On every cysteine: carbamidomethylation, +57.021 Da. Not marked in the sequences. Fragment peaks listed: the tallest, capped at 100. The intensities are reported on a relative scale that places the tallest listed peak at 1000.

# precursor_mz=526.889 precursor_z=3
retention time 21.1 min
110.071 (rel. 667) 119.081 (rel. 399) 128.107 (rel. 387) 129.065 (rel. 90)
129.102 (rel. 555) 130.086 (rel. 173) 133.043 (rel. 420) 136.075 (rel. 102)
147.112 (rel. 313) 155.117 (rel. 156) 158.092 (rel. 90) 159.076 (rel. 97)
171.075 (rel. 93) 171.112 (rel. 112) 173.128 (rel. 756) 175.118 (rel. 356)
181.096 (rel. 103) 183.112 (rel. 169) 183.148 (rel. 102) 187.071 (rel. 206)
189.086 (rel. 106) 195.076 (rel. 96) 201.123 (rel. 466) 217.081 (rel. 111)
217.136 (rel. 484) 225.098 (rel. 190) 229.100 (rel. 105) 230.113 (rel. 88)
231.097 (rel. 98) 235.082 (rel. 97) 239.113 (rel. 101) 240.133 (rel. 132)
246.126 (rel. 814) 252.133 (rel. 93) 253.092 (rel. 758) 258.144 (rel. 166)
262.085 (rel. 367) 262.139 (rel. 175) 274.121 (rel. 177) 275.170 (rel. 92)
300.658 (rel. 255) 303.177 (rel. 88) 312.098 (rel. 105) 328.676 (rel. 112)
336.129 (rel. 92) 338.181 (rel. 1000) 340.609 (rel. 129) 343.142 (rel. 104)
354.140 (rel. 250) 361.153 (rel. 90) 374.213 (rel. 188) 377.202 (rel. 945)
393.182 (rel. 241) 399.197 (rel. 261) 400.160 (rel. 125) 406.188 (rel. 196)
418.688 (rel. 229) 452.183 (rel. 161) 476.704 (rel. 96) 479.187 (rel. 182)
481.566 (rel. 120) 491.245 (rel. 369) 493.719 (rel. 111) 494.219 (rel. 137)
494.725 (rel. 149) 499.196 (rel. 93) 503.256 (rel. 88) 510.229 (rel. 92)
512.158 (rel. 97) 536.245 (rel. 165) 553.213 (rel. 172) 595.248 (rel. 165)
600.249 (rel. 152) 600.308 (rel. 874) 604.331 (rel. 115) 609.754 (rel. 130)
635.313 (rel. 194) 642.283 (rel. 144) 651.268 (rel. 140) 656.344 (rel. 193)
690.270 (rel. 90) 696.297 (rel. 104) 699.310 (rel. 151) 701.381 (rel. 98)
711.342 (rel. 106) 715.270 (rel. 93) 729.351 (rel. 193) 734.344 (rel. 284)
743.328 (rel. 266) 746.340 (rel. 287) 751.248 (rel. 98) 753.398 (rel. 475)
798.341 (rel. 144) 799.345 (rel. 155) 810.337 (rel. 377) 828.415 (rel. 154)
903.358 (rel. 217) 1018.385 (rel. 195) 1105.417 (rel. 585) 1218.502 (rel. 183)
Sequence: CSSCQGAVEPEAQR, very likely
PTMs: only the fixed ones
Molecular formula: C60H99N21O25S2
Monoisotopic mass: 1577.6562 Da
Neutral mass: 1577.645 Da
Order not fixed by the main ion series: C1-A7
Ions assigned:
133.043,a1
158.092,y1-NH3
175.118,y1
252.133,y4++
300.658,y5++
303.177,y2
374.213,y3
503.256,y4
600.308,y5
711.342,y6-H2O
729.351,y6
751.248,b7
828.415,y7

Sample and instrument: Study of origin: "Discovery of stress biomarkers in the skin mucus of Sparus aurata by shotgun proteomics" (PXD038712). In terms of species, the sample is from Sparus aurata. Sample details: material: skin mucus; treatment: hypoxia. For digestion, trypsin was used. Source instrument: Q Exactive.